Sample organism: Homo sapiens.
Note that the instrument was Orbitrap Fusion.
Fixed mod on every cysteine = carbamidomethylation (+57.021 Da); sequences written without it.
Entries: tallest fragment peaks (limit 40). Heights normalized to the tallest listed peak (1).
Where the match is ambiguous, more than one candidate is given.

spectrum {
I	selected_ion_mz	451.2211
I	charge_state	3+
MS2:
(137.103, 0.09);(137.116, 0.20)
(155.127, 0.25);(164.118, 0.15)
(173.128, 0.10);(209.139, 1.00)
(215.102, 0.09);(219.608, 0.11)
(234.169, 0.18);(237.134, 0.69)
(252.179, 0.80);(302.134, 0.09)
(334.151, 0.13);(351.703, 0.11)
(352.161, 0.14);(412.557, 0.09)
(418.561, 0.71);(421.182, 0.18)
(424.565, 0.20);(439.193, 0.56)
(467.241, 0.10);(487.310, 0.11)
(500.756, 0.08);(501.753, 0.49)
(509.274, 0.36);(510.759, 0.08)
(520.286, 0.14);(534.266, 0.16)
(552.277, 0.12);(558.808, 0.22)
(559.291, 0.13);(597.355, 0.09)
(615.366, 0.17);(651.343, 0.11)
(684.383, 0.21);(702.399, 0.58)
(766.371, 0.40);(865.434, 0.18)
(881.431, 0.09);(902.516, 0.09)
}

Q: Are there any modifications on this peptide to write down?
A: Yes. On the peptide: a heavy SILAC label on R8, phosphorylation on S9 and a heavy SILAC label on K11.

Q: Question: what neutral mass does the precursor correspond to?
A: 1350.641 Da = 3 × (m/z − 1.00728).

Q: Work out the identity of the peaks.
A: y1-H2O 137.116, y1 155.127, a2 209.139, internal-VD 215.102, y2-H2O 234.169, b2 237.134, y2 252.179, internal-VDS 302.134, b3-H2O 334.151, y6-H3PO4^2+ 351.703, b3 352.161, p-H3PO4^3+ 418.561, b4-H2O 421.182, b4 439.193, b8^2+ 467.241, y4-H3PO4 487.310, b9-H3PO4^2+ 501.753, y9-H3PO4^2+ 509.274, b5-H2O 534.266, b5 552.277, y10-H3PO4^2+ 558.808, y5-H3PO4 615.366, y6-H3PO4 702.399, y8-H3PO4 902.516

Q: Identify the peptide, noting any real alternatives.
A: HVDSLSQR(+10)S(ph)PK(+8) - 99%